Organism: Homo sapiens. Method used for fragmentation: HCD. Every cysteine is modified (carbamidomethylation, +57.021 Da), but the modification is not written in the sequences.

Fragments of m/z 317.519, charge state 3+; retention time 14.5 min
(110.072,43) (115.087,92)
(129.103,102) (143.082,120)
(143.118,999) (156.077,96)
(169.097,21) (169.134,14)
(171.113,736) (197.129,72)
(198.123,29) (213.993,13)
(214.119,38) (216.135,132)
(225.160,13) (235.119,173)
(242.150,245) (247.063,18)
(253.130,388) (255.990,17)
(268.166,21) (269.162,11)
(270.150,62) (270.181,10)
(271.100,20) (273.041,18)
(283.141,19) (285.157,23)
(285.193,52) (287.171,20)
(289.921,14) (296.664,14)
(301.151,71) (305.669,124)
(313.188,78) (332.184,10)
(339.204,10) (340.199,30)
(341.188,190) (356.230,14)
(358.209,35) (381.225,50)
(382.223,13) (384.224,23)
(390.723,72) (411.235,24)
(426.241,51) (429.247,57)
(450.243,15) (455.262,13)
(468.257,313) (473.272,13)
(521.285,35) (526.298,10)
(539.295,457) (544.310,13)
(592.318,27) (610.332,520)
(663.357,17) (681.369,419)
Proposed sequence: VAVAAASKPH
Estimated confidence: very strong
Calculated mass: 949.5345 Da
Explained intensity: 90%
Bonds covered: 9 of 9
Protein's organism: Homo sapiens
Neutral mass: 949.535 Da
Ions assigned:
110.072: H immonium
115.087: internal-AA-CO
143.082: internal-AA
143.118: a2
156.077: y1
171.113: b2
198.123: internal-SK-H2O
214.119: internal-AAA
216.135: internal-SK
235.119: y2-H2O
242.150: internal-AVA
253.130: y2
269.162: internal-ASK-H2O
270.150: y5++
270.181: b3
287.171: internal-ASK
296.664: y6-H2O++
301.151: internal-AAAS
305.669: y6++
313.188: internal-SKP
332.184: y7-H2O++
341.188: y7++
358.209: internal-AASK
381.225: y3
384.224: internal-ASKP
390.723: y8++
426.241: y9++
450.243: y4-H2O
468.257: y4
521.285: y5-H2O
539.295: y5
592.318: y6-H2O
610.332: y6
663.357: y7-H2O
681.369: y7